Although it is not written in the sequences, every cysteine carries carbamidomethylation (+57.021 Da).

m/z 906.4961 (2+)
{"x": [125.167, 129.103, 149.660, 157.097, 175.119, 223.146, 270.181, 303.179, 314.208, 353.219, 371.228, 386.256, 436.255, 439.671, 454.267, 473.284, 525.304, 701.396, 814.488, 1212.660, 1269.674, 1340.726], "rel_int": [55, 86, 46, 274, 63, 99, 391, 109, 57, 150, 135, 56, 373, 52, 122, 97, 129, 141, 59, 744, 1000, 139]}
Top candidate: (carb)-ILTTAGPETAIEVAVQR
Assignment confidence: good
Alternative assignments: none close
Explained intensity: 83%
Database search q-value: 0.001
Protein match: Putative signal transduction protein with CBS domains (NVIE_006340, A0A060HDR3)
Residues: 97-113
Precursor neutral mass: 1810.978 Da
Order taken from the database: P7-A10, E12-V13, A14-V15
Ion assignments:
- 175.119: y1 +R
- 303.179: y2 +Q
- 473.284: y4 +AV
- 701.396: y6 +EV
- 814.488: y7 +I
- 1212.660: y11
- 1269.674: y12 +G
- 1340.726: y13 +A
- 157.097: b1 +(carb)-I
- 270.181: b2 +L
- 371.228: b3 +T
- 353.219: b3-H2O
- 454.267: b4-H2O
- 525.304: b5-H2O
- 129.103: a1

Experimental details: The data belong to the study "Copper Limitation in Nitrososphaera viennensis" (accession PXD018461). Sample: Nitrososphaera viennensis EN76. The study examines how the soil ammonia-oxidizing archaeon Nitrososphaera viennensis responds to copper limitation induced by the chelator TETA. Transcriptomics compared copper-limited and copper-replete cultures. Proteomics covered only two copper-limited cultures harvested on day 13, with no control proteomes. Sample details: strain: EN76; material: cells; treatment: copper limitation (TETA chelator); time: 13 days; extract: TRIzol protein extract. Protein cleavage by trypsin. MS used: Q Exactive Plus. Processing: isotope clusters collapsed and converted to charge 1; other peaks left as measured.